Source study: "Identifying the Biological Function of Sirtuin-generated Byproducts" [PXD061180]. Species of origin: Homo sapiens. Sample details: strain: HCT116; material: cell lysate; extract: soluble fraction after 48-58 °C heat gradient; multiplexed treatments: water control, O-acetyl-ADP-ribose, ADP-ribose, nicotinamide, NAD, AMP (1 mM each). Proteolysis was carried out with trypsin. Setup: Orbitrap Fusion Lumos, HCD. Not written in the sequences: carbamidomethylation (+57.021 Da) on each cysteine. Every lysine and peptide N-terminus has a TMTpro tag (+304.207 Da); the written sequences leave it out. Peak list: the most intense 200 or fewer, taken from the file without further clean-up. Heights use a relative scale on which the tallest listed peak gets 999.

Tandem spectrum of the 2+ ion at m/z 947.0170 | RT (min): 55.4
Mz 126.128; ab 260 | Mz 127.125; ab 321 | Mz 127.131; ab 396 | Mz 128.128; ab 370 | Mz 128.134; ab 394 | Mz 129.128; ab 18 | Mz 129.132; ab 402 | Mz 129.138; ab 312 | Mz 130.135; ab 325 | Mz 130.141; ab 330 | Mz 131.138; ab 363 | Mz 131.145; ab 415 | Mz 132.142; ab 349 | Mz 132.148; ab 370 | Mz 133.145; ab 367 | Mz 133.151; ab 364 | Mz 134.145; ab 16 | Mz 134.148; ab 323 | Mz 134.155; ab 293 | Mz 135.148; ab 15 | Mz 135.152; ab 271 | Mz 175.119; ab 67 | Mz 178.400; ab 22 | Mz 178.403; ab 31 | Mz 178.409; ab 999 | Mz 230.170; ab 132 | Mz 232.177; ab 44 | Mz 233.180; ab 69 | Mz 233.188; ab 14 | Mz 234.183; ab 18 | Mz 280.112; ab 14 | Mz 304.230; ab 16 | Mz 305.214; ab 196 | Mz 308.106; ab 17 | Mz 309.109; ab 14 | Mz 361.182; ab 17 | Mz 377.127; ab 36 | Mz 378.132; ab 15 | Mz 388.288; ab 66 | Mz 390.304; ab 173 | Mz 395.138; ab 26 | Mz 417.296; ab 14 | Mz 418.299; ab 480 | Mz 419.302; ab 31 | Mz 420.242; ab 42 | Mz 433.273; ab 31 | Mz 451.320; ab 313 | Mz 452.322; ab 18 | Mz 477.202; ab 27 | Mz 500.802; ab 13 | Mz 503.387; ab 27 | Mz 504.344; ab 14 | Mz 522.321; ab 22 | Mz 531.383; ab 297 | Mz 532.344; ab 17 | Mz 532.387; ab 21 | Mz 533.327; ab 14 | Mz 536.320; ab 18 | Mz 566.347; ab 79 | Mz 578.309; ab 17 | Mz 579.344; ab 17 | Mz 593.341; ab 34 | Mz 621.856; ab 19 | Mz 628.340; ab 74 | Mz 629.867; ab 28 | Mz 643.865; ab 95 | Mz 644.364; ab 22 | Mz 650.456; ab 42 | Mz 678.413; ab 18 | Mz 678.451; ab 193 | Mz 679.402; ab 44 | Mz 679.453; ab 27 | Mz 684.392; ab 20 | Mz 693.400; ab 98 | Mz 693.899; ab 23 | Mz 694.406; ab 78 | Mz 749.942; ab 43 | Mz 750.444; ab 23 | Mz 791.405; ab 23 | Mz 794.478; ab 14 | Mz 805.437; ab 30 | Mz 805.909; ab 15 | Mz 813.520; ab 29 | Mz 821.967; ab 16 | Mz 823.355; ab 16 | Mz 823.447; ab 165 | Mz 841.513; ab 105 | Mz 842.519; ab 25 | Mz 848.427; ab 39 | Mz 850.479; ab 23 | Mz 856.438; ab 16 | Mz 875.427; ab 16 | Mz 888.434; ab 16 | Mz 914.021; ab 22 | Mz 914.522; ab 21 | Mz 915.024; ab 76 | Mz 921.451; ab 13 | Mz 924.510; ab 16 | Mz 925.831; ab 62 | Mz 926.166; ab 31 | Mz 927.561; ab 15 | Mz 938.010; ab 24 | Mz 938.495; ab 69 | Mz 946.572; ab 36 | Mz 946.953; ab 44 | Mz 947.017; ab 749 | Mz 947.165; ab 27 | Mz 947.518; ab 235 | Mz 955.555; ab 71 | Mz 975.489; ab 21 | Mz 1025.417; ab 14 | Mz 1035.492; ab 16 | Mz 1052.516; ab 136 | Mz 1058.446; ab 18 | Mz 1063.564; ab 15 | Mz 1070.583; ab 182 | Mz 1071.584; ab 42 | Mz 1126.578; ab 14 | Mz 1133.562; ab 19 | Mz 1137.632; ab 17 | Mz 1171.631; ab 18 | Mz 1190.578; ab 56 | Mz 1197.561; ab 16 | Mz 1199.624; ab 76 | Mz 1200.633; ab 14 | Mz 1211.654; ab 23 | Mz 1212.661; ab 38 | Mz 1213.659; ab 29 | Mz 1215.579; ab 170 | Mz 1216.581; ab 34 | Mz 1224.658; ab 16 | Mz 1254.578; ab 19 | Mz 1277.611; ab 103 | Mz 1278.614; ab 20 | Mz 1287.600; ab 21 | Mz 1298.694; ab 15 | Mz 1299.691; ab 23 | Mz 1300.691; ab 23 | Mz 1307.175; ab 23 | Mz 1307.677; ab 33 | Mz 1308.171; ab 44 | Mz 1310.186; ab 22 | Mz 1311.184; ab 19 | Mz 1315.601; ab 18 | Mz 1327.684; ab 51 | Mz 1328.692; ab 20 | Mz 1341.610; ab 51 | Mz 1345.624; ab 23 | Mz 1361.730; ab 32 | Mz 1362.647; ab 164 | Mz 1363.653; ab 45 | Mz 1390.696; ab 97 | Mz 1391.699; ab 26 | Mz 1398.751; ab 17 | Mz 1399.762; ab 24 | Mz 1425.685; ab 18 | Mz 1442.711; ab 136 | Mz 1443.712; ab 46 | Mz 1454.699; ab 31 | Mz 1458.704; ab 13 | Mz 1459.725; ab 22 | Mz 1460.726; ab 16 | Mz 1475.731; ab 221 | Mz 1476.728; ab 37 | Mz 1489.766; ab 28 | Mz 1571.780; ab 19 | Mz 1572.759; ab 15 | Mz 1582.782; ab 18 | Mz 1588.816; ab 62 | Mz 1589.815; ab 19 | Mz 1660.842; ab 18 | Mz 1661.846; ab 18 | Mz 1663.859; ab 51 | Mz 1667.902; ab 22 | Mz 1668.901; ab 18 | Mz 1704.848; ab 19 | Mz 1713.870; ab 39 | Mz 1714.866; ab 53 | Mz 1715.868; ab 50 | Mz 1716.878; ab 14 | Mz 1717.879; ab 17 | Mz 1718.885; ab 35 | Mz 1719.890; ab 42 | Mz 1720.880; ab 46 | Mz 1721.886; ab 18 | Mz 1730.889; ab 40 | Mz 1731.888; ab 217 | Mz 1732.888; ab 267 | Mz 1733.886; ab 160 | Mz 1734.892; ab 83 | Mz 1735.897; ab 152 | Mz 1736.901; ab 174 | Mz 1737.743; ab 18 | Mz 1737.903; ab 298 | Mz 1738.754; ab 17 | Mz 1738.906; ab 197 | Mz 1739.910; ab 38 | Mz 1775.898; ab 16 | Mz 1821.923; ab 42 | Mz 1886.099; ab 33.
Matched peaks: reporter 126.128 | reporter 127.125 | reporter 127.131 | reporter 128.128 | reporter 128.134 | reporter 129.128 | reporter 129.132 | reporter 129.138 | reporter 130.135 | reporter 130.141 | reporter 131.138 | reporter 131.145 | reporter 132.142 | reporter 132.148 | reporter 133.145 | reporter 133.151 | reporter 134.145 | reporter 134.148 | reporter 134.155 | reporter 135.148 | reporter 135.152 | tag ion 305.214 | a1 390.304 | b1 418.299 | b1 M+1 419.302 | y1 451.320 | y1 M+1 452.322 | a2 503.387 | b2 531.383 | b2 M+1 532.387 | y2 566.347 | a3 650.456 | b3 678.451 | b3 M+1 679.453 | y4-H2O 805.437 | a4 813.520 | y4 823.447 | b4 841.513 | b4 M+1 842.519 | y5-NH3 921.451 | a5 927.561 | p-H2O^2 938.010 | p-NH3^2 938.495 | p^2 947.017 | p^2 M+1 947.518 | b5 955.555 | y6-NH3 1035.492 | y6 1052.516 | b6 1070.583 | b6 M+1 1071.584 | a7 1171.631 | y7-H2O 1197.561 | b7 1199.624 | b7 M+1 1200.633 | y7 1215.579 | y7 M+1 1216.581 | a8 1299.691 | a8 M+1 1300.691 | b8 1327.684 | b8 M+1 1328.692 | y8-NH3 1345.624 | y8 1362.647 | y8 M+1 1363.653 | b9-NH3 1425.685 | b9 1442.711 | b9 M+1 1443.712 | y9-NH3 1458.704 | y9 1475.731 | y9 M+1 1476.728
Possible sequences:
1. ILFYNDEQDK (prob. 99%)
Mass error: +0.9 ppm
Share of listed intensity explained: 64%
Bond coverage: 9 of 9
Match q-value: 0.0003